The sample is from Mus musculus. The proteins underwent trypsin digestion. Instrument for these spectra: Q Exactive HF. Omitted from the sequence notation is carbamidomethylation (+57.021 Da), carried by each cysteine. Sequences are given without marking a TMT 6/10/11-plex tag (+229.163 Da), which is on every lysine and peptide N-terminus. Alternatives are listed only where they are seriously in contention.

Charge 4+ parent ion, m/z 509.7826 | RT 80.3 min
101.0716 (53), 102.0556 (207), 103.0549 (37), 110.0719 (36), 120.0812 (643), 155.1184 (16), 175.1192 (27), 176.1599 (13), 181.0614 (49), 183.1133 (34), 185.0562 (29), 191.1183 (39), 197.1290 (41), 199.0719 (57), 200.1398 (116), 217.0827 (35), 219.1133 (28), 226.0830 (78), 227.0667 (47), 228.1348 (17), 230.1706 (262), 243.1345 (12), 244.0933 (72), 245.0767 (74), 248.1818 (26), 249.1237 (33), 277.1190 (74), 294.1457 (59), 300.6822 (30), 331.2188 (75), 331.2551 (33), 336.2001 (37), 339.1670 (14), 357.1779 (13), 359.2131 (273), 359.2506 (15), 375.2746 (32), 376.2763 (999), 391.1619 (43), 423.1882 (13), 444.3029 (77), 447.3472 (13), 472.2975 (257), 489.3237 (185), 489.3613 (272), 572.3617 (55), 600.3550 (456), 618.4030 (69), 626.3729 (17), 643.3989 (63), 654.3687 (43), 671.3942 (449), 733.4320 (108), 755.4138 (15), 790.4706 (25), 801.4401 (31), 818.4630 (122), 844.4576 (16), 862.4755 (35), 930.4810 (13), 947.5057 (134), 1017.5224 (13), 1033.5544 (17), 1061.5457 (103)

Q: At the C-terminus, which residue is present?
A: The residue is lysine (K).

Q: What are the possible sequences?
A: ELQAFENIEDEIK
Conf.: 0.99

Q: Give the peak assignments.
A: imm. Q 101.07, imm. E 102.06, imm. F 120.08, int(AF-CO) 191.12, int(NI-CO) 200.14, int(ED-CO) 217.08, int(AF) 219.11, int(EN-H2O) 226.08, int(ED-H2O) 227.07, int(NI) 228.13, cleaved tag 230.17, int(IE) 243.13, int(EN) 244.09, int(ED) 245.08, int(FE-CO) 249.12, int(FE) 277.12, a1 331.22, int(ENI-H2O) 339.17, int(ENI) 357.18, b1 359.21, y1-NH3 359.25, y1 376.28, int(FEN) 391.16, a2 444.30, b2 472.30, y2 489.36, a3 572.36, b3 600.36, y3 618.40, a4 643.40, b4-NH3 654.37, b4 671.39, y4 733.43, a5 790.47, b5-NH3 801.44, b5 818.46, y5-H2O 844.46, y5 862.48, b6-NH3 930.48, b6 947.51, a7 1033.55, b7 1061.55

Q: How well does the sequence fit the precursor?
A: The expected m/z is 509.7793, making the error +6.6 ppm.

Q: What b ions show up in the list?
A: b1, b2, b3, b4, b5, b6 and b7.

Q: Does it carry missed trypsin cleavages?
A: It has none.

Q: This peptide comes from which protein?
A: Calsequestrin-1 (Casq1, O09165), residues 169 to 181.